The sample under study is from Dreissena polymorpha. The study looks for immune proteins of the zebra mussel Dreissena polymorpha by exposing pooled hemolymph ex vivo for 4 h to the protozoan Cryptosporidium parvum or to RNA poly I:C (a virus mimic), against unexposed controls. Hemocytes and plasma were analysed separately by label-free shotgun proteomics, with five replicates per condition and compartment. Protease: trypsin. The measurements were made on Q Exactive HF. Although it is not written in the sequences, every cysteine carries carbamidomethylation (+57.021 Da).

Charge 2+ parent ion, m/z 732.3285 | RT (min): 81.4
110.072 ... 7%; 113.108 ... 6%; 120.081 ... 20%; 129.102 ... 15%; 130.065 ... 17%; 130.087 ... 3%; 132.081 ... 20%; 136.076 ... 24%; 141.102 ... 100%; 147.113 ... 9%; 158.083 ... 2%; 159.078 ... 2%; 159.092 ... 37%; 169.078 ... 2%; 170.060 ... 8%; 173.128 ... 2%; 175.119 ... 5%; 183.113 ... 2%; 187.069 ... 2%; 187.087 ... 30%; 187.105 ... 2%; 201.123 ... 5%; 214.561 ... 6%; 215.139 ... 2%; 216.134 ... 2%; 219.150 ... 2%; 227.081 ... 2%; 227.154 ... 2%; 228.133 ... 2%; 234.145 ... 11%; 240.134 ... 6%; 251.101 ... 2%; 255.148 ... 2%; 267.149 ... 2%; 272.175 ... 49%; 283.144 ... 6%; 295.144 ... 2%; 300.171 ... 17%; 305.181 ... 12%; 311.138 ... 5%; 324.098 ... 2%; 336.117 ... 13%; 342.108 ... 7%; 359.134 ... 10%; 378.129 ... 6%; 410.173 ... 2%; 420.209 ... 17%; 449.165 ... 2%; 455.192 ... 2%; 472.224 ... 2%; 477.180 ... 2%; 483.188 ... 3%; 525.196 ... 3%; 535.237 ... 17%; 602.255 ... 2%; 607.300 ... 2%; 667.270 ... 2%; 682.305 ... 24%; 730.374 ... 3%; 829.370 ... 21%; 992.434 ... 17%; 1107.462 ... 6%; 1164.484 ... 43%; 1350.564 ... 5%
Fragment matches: 147.113 -> y_1 +K, 234.145 -> y_2 +S, 305.181 -> y_3 +A, 420.209 -> y_4 +D, 535.237 -> y_5 +D, 682.305 -> y_6 +F, 829.370 -> y_7 +F, 992.434 -> y_8 +Y, 1107.462 -> y_9 +D, 1164.484 -> y_10 +G, 1350.564 -> y_11 +W, 300.171 -> b_2 +LW, 472.224 -> b_4 +GD, 129.102 -> y_1-H2O, 130.087 -> y_1-NH3, 216.134 -> y_2-H2O, 667.270 -> y_11-NH3++, 272.175 -> a_2, 159.078 -> internal AS, 187.069 -> internal DA, 267.149 -> internal FF-CO, 283.144 -> internal YF-CO, 295.144 -> internal FF, 311.138 -> internal YF, 336.117 -> internal GDY, 359.134 -> internal WGD, 378.129 -> internal FDD, 410.173 -> internal FFD, 449.165 -> internal FDDA, 483.188 -> internal GDYF, 525.196 -> internal FFDD, 120.081 -> F immonium, 136.076 -> Y immonium, 159.092 -> W immonium
Peptide: LWGDYFFDDASK (very strong, 99%)
Chemical formula: C70H90N14O21; Calculated mass: 1462.6405 Da; Organism: Dreissena polymorpha; Neutral mass: 1462.642 Da